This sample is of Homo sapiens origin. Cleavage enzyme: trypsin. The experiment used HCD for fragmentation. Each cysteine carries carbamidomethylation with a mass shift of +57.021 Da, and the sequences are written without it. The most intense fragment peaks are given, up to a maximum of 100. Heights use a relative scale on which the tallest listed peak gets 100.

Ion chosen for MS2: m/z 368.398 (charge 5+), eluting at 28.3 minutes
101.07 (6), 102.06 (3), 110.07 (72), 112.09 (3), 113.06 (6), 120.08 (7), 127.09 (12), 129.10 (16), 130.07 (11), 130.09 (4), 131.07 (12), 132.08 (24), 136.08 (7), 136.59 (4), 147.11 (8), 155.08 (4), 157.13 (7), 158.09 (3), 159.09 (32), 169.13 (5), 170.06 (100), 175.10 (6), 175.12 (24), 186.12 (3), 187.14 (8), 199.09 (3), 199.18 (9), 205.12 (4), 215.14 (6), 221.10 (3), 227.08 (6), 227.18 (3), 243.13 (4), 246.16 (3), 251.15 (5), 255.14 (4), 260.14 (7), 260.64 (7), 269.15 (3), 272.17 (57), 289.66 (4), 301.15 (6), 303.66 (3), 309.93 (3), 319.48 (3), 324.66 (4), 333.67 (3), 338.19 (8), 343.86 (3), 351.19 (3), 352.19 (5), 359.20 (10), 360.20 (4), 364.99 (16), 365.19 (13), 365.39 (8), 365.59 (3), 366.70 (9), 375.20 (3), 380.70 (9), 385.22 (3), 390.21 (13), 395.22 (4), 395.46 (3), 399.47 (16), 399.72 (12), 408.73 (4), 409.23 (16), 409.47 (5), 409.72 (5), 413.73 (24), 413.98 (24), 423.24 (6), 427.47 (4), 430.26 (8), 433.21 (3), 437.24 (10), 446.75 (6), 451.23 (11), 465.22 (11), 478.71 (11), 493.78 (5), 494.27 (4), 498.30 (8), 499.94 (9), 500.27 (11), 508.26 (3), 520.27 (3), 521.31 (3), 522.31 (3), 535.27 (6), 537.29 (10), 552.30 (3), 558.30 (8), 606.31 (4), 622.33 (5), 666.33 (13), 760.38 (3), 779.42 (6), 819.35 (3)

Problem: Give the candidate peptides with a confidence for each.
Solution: WGPARPGSHLLEQHPR
Match probability: 99%

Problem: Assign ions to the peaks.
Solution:
mz,ion
175.12,y1
272.17,y2
136.59,y2(2+)
409.23,y3
205.12,y3(2+)
537.29,y4
269.15,y4(2+)
666.33,y5
333.67,y5(2+)
779.42,y6
390.21,y6(2+)
446.75,y7(2+)
343.86,y8(3+)
499.94,y13(3+)
158.09,y1-NH3
255.14,y2-NH3
520.27,y4-NH3
260.64,y4-NH3(2+)
465.22,b9-NH3(2+)
364.99,p-NH3(5+)
101.07,immonium Q
102.06,immonium E
110.07,immonium H
112.09,immonium R-NH3
159.09,immonium W
365.19,p-NH3(5+) M+1
365.39,p-NH3(5+) M+2
365.59,p-NH3(5+) M+3
500.27,y13(3+) M+1

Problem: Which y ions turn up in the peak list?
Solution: y1, y2, y3, y4, y5, y6, y7, y8 and y13.

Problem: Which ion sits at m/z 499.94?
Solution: Ion y13(3+) is the peak at m/z 499.94: the last 13 residues (ARPGSHLLEQHPR), charge 3+.

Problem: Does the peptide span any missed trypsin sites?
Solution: None were missed.

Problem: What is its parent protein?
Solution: Ubiquitin carboxyl-terminal hydrolase 54 (USP54, Q70EL1), residues 638 to 653.